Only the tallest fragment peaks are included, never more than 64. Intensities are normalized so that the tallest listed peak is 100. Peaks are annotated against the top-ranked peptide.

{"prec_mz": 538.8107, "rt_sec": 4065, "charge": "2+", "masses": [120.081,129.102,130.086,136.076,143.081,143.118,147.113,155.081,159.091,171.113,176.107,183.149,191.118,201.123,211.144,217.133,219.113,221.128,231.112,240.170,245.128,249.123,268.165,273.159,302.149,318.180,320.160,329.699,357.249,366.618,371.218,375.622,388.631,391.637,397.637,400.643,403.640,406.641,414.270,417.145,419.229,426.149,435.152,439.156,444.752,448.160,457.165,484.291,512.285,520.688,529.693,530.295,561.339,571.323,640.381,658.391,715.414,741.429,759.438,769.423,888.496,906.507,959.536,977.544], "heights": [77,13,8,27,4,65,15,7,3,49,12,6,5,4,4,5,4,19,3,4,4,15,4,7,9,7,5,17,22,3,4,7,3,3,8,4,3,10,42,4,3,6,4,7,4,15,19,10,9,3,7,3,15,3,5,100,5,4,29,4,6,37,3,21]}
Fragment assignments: 658.391 [y6], 120.081 [Imm-F], 143.118 [a2], 171.113 [b2], 414.270 [y4], 906.507 [y8], 759.438 [y7], 357.249 [y3], 977.544 [y9], 221.128 [internal-FT-CO], 329.699 [y6++], 147.113 [y1], 249.123 [internal-FT], 561.339 [y5], 129.102 [y1-H2O], 302.149 [internal-PFG], 512.285 [internal-PFGPI], 130.086 [y1-NH3], 318.180 [b3], 155.081 [internal-GP], 888.496 [y8-H2O], 183.149 [internal-PI-CO], 191.118 [internal-AF-CO], 217.133 [internal-PF-CO], 320.160 [internal-AFT], 219.113 [internal-AF], 268.165 [internal-GPI], 245.128 [internal-PF], 211.144 [internal-PI], 741.429 [y7-H2O], 444.752 [y8-H2O++], 371.218 [y7-H2O++], 231.112 [internal-FT-H2O], 419.229 [b4], 530.295 [precursor-NH3++], 959.536 [y9-H2O]
Top candidate: VAFTPFGPIK (very strong, 99%)
Mass error: +0.2 ppm | Intensity explained: 77% | Backbone bonds with an ion: 8 of 9 | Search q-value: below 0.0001

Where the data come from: This one is from Drosophila melanogaster. The protease used was trypsin. Instrument: Q Exactive (fragmentation by HCD).